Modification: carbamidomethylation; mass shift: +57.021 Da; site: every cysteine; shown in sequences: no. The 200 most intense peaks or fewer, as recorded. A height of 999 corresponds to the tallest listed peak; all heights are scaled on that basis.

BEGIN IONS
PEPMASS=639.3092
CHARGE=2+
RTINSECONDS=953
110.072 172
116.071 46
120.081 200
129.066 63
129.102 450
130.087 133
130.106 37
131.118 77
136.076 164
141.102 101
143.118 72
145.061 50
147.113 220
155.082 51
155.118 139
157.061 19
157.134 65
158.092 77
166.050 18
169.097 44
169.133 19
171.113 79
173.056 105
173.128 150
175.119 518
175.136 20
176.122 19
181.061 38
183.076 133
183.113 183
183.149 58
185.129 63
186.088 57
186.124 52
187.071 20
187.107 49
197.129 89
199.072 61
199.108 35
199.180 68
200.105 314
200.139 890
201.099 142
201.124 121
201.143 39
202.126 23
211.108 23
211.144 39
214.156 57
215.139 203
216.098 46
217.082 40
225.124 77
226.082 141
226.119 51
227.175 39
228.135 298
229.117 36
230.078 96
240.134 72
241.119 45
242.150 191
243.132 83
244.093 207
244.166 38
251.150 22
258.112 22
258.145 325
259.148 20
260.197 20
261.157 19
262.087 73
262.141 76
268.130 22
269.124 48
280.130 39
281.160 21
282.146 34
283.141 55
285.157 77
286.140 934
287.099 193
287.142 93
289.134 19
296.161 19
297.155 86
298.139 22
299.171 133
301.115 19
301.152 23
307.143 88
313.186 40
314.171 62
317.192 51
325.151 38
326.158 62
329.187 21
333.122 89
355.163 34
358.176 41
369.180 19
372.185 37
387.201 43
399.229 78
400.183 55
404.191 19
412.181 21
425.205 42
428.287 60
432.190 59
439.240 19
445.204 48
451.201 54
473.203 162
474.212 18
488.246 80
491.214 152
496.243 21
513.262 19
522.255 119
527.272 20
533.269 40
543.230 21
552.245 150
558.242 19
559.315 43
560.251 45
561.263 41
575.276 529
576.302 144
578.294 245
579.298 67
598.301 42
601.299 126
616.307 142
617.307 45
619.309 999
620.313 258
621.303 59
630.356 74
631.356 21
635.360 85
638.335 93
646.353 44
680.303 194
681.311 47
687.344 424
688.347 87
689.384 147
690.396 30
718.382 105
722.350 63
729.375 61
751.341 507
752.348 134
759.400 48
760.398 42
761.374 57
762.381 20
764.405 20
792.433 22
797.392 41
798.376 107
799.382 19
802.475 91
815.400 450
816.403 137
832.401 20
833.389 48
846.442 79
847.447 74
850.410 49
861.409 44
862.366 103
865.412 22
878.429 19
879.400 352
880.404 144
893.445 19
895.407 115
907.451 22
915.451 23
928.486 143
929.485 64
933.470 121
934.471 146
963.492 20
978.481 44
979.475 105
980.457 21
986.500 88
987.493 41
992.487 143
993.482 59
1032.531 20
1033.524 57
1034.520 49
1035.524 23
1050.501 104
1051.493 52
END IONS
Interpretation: NIANM[Oxidation]VPPYDK (strong, 90%)
Modifications: oxidation on M5
Molecular formula: C56H88N14O18S
Calculated monoisotopic mass: 1276.6122 Da
Matched intensity: 24%
Bonds covered: 9 of 10
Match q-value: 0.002
Residues whose order the peaks leave open: N1-I2
Fragment annotation: 129.102: y1-H2O; 130.087: y1-NH3; 130.106: y1-H2O iso1; 136.076: immonium Y; 147.113: y1; 200.139: a2; 201.143: a2 iso1; 211.108: b2-NH3; 228.135: b2; 262.141: y2; 281.160: b3-H2O; 282.146: b3-NH3; 299.171: b3; 301.152: y5-H2O++; 333.122: internal ANM[Oxidation]; 358.176: internal PPY; 425.205: y3; 432.190: internal ANM[Oxidation]V; 473.203: internal PPYD; 522.255: y4; 543.230: b5-NH3; 560.251: b5; 601.299: y5-H2O; 619.309: y5; 620.313: y5 iso1; 718.382: y6; 865.412: y7; 986.500: y9-CH4SO; 1050.501: y9
Likely interfering peptide: ENVSSEALEAAR (2+), giving 175.119: y1; 244.093: b2; 317.192: y3; 630.356: y6; 759.400: y7; 933.470: y9; 1032.531: y10

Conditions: The enzyme used for digestion was trypsin. Instrument for these spectra: Q Exactive.